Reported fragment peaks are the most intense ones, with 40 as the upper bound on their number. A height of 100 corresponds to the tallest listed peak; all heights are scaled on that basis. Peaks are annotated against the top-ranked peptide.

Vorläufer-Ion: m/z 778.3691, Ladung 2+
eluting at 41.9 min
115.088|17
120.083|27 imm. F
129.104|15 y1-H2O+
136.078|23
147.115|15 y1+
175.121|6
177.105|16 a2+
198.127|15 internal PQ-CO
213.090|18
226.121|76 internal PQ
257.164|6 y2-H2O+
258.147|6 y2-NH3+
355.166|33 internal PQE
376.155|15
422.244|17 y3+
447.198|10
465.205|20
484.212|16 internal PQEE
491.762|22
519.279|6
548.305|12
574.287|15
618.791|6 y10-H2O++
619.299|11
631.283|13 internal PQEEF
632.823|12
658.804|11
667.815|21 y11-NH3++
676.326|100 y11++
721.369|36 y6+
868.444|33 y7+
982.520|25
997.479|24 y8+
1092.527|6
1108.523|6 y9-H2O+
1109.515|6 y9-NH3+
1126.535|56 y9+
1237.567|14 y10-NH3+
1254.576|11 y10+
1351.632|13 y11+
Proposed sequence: GFPQEEFGNQFQK [very strong, 99%]
Molecular formula: C71H98N18O22 | Calculated monoisotopic mass: 1554.7103 Da | Mass error: +8.6 ppm | Share of listed intensity explained: 72% | Bonds covered: 8 of 12 | Protein: Interferon alpha-2 (IFNA2, P01563) | Residues: 60-72 | Species: Homo sapiens | Observed mass: 1554.724 Da | Order not fixed by the main ion series: G1-F2, G8-Q10, F11-Q12

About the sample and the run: Source organism: Homo sapiens. The method of fragmentation was HCD.